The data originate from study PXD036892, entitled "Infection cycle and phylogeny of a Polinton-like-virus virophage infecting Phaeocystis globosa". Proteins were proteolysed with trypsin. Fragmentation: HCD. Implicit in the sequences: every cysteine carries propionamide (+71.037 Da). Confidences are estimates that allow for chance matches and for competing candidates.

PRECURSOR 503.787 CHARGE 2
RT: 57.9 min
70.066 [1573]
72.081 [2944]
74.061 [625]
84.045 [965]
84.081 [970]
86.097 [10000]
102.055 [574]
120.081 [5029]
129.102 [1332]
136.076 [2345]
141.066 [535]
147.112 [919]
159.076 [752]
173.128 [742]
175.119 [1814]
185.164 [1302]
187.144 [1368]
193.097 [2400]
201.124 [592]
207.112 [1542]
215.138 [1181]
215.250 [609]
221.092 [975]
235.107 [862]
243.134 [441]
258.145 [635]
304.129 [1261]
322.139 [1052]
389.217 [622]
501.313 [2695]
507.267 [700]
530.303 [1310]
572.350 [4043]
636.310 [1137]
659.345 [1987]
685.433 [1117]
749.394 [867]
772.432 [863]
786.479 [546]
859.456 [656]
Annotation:
175.119 y1
501.313 y5
572.350 y6
685.433 y7
786.479 y8
221.092 b2
322.139 b3
304.129 b3-H2O
193.097 a2
187.144 int(TL-CO)
215.138 int(TL)
72.081 imm. V
74.061 imm. T
86.097 imm. L/I
136.076 imm. Y
Putative IDs:
1) GYTLAGAVVR - secure
PTMs: none | Bond coverage: 5 of 9 | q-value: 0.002 | Measured neutral mass: 1005.559 Da